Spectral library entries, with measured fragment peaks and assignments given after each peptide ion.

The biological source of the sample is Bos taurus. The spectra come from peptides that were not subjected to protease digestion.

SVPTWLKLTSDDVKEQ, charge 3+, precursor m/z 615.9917
129.102 2
159.112 9 a2
171.112 1 PT-CO internal
187.107 3 b2
199.107 2 PT internal
404.211 1 y3
503.282 2 y4
618.308 1 y5
820.365 2 y7
821.425 1 y14-H2O²⁺
921.413 2 y8
1034.495 2 y9
1042.548 2
1157.576 3
1162.591 4 y10
1231.629 1
1256.648 2
1275.672 4 y11
1376.689 1
1461.754 15 y12
1513.792 4
1562.802 12 y13
1572.782 4
1641.837 5 y14-H2O
1659.853 100 y14
Assignment confidence: 0.99

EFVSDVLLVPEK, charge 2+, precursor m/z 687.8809
120.080 9 immonium F
129.102 14 y1-H2O
147.112 6 y1
231.112 8
249.123 37 a2
259.107 8 b2-H2O
277.117 34 b2
330.181 6
358.175 15 b3-H2O
373.207 94 y3
472.275 23 y4
528.303 6
542.222 7
560.236 6 b5-H2O
585.358 14 y5
627.368 8
659.305 15 b6-H2O
693.616 6
698.444 36 y6
717.957 6
719.259 6
726.434 8
772.385 14 b7-H2O
790.385 6
797.510 16 y7
810.594 9
832.448 6
846.711 6
884.310 6
903.473 6 b8
904.587 7
912.537 19 y8
979.535 6
999.568 100 y9
1008.190 6
1027.411 8
1086.549 6
1098.635 48 y10
1241.073 7
1385.177 8
Assignment confidence: 0.99